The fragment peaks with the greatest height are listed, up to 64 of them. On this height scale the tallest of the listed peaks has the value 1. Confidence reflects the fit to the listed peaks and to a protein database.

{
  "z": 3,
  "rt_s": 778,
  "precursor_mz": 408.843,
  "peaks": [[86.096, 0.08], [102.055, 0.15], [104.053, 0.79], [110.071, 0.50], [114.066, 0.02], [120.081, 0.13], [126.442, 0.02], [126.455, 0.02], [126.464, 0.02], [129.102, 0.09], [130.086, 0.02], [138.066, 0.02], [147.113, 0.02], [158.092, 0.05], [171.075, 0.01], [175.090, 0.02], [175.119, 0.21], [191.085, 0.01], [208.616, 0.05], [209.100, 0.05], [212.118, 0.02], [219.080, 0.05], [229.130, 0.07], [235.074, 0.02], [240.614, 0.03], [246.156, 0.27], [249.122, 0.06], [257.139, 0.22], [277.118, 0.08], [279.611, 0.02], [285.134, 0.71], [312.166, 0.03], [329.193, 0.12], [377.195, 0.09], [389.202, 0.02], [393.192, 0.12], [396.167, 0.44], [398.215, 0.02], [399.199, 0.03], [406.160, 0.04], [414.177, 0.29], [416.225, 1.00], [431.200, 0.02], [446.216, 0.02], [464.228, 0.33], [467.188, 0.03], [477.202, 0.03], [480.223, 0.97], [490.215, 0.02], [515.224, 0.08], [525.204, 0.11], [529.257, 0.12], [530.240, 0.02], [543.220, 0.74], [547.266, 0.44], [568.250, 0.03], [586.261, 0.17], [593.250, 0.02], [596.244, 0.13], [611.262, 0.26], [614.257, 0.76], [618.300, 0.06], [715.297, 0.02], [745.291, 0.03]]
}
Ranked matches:
- HFEEAMSM[+15.9949]AR	more likely than not, 80%
- HFEEAM[+15.9949]SMAR	less likely, 20%
The site of the modification is ambiguous.
Source protein: CDC48 protein (SMACR_00109, A0A8S8ZNS3)
Taxon: Sordaria macrospora
Ion assignments (first sequence): 416.225 [y4-CH4SO], 480.223 [y4], 104.053 [immonium M], 614.257 [b5], 543.220 [b4], 285.134 [b2], 110.071 [immonium H], 396.167 [b3-H2O], 547.266 [y5-CH4SO], 414.177 [b3], 246.156 [y2], 611.262 [y5], 257.139 [a2], 175.119 [y1], 586.261 [a5], 102.055 [immonium E], 596.244 [b5-H2O], 120.081 [immonium F], 329.193 [y3-CH4SO], 393.192 [y3], 525.204 [b4-H2O], 515.224 [a4], 277.118 [FE internal], 229.130 [y2-NH3], 249.122 [FE-CO internal], 618.300 [y6-CH4SO], 158.092 [y1-NH3], 219.080 [MS internal], 208.616 [y4-CH4SO 2+], 406.160 [FEE internal], 745.291 [b6], 240.614 [y4 2+], 593.250 [y5-H2O], 235.074 [SM[+15.9949] internal], 191.085 [MS-CO internal]

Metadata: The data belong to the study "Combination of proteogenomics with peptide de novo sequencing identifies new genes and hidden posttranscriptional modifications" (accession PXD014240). The sample is from Sordaria macrospora. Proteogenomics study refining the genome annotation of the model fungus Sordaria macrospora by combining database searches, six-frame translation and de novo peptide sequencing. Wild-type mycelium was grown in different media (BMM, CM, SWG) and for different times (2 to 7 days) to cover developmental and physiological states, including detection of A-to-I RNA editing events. Recorded for this sample: strain: R19027 (wild type); genotype: wild type; genome: PRJNA391581; material: mycelium; time: 7 days; medium: BMM liquid medium; method: trypsin digestion, pH 8. Enzyme: trypsin.